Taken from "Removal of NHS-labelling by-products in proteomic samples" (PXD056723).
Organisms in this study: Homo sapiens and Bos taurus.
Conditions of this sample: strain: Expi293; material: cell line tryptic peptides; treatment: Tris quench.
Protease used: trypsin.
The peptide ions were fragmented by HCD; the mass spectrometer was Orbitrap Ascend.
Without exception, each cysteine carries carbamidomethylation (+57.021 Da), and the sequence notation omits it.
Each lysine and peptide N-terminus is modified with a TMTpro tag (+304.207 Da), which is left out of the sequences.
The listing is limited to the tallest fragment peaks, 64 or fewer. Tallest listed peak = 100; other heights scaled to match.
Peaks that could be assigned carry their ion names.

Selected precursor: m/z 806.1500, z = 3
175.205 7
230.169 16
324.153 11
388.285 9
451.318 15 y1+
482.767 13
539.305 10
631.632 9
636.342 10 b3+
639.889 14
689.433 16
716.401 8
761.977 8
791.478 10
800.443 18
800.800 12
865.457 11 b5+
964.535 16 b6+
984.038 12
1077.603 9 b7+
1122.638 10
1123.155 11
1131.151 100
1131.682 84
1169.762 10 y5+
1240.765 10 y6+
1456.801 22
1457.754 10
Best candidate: TTETQVLVASAQKK, very high, 99%
PTMs: only the fixed ones
Precursor error: -9.8 ppm
Matched intensity: 16%
Backbone bonds with an ion: 7 of 13
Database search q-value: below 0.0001
Order not fixed by the main ion series: T1-E3, T4-Q5, S10-K13